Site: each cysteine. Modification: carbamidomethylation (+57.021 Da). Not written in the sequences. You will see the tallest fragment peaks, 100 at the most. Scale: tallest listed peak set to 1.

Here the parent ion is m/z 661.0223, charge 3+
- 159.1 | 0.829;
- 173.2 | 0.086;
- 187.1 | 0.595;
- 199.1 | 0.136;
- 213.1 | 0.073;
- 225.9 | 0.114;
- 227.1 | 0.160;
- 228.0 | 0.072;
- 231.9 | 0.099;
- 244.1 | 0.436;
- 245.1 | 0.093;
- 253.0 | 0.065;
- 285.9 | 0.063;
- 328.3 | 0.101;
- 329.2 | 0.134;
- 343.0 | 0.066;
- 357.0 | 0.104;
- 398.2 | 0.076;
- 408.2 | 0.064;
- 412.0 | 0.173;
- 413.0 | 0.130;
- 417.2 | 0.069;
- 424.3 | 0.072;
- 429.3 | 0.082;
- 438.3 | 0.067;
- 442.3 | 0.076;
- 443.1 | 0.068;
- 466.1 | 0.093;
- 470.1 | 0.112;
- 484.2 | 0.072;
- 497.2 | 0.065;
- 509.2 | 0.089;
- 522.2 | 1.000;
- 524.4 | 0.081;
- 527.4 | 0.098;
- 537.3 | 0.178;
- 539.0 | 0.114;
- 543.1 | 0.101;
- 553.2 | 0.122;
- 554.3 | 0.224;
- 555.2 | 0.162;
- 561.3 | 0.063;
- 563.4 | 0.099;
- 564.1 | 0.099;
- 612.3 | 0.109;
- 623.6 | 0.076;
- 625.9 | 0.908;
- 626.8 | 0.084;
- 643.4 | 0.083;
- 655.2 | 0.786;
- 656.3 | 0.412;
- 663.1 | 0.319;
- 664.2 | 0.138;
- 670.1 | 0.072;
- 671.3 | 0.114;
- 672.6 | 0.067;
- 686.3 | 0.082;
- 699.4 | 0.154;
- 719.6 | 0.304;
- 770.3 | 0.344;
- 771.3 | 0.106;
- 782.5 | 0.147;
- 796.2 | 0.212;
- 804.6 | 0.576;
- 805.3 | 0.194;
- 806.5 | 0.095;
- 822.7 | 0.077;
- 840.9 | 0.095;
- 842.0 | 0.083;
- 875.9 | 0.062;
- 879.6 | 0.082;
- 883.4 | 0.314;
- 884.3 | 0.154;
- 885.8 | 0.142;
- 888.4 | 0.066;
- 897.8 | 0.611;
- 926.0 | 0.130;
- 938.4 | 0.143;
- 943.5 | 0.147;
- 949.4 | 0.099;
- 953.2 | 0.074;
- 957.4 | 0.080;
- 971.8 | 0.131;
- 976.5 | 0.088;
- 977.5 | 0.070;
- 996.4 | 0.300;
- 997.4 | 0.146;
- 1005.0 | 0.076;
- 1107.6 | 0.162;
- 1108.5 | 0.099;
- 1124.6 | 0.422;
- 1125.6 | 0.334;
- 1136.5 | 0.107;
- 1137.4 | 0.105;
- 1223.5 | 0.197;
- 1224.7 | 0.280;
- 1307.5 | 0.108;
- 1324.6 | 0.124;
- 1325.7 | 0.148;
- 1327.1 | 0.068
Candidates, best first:
- DAGEGLLTVQ(deam)ILDPEGKPK	about even, 50%
- DAGEGLLTVQILDPEGKPK with an M+1 precursor	less likely, 20%
The 1 Da shift has two readings: isotope or deamidation.
Observed mass: 1980.045 Da
Peak assignments, taking the likeliest candidate:
159.1 → a2
187.1 → b2
227.1 → y2-17 or b3-17
244.1 → y2
328.3 → y6^2+
429.3 → y4
442.3 → y8^2+
484.2 → b10-18^2+
543.1 → b6
563.4 → y10^2+
719.6 → y13^2+
770.3 → y7
771.3 → y7 iso1
883.4 → y8
884.3 → y8 iso1
897.8 → y17^2+
996.4 → y9
997.4 → y9 iso1
1107.6 → y10-18
1108.5 → y10-18 iso1
1224.7 → y11
1325.7 → y12

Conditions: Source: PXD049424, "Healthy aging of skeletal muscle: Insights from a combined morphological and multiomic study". Derived from Homo sapiens. Recorded for this sample: material: skeletal muscle biopsy; clinical group: healthy (no neuromuscular disorder); extract: whole tissue protein lysate, tryptic digest. The peptides result from digestion with trypsin. The mass spectrometer used was Orbitrap Fusion Lumos, with HCD as the fragmentation method. Expect fragment mass errors of up to 0.5 m/z.